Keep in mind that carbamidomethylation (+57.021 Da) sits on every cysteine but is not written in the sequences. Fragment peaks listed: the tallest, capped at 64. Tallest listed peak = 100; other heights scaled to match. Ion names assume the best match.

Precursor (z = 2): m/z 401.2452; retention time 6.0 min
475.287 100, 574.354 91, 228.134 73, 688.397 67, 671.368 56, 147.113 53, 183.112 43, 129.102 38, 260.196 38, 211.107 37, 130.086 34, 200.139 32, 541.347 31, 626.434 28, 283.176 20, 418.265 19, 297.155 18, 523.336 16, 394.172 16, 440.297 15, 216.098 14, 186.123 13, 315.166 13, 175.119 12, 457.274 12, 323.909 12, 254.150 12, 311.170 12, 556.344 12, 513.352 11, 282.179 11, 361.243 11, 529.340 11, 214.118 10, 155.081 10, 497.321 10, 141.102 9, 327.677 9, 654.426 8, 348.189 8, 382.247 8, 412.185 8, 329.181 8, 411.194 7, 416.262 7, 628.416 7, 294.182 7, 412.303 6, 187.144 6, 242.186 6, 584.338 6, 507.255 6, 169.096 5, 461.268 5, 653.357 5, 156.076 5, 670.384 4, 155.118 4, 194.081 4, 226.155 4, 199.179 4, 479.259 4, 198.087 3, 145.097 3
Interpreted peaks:
y1: 147.11
y2: 260.20
y3: 361.24
y4: 418.27
y5: 475.29
y6: 574.35
y7: 688.40
b2: 228.13
y1-H2O: 129.10
y1-NH3: 130.09
y2-H2O: 242.19
y5-H2O: 457.27
y6-H2O: 556.34
y7-H2O: 670.38
y7-NH3: 671.37
b2-NH3: 211.11
a2: 200.14
int NV-CO: 186.12
int GGT-H2O: 198.09
int NV: 214.12
int GGT: 216.10
int VGGT: 315.17
int GGTI: 329.18
Leading candidate: LNVGGTIK
Estimated probability: 99%
Mods: none
Monoisotopic mass: 800.4756 Da
Precursor mass error: +0.3 ppm
Bonds covered: 7 of 7
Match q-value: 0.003
Stretches of unproven order: none

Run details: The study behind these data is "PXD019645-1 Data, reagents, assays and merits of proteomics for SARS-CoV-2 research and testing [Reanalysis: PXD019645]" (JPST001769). For digestion, trypsin was used. The peptides were measured on Orbitrap Fusion Lumos.